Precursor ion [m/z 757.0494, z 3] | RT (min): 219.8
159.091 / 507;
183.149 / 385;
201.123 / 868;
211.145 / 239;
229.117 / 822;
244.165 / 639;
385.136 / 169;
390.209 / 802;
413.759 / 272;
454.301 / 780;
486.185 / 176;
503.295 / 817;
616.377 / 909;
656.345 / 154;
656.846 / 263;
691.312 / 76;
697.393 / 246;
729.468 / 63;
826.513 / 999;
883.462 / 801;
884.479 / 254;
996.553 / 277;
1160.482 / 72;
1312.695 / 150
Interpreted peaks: 244.165 is y2 +PK, 454.301 is y4 +PL, 697.393 is y6 +QD, 883.462 is y7 +W, 996.553 is y8 +L, 691.312 is b6, 1160.482 is b10, 159.091 is W immonium
Plausible peptides:
- YLGPEMPNEELLWQDPLPK - strong, 90%
Modified residues: none | Molecular formula: C105H157N23O31S | Theoretical neutral mass: 2268.1137 Da | Precursor error: +5.6 ppm | Share of listed intensity explained: 32% | Backbone bonds with an ion: 7 of 18 | Source protein: Catalase-peroxidase (katG, Q88GQ0) | Taxon: Pseudomonas putida
Apparently also in the isolation window: DLLSTYDFPGDDTPIIIGSAR [z=3] - 229.117 is b2, 390.209 is y4, 503.295 is y5, 616.377 is y6, 826.513 is y8

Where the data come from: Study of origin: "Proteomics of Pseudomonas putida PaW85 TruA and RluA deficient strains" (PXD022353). Species sampled: Pseudomonas putida KT2440. Experimental condition: strain: PaW85 (KT2440 isogenic); material: whole cells; genotype: rluA deletion; medium: M9 glucose + casamino acids; time: mid-log phase. Cleavage enzyme: trypsin. The mass spectrometer was LTQ Orbitrap XL.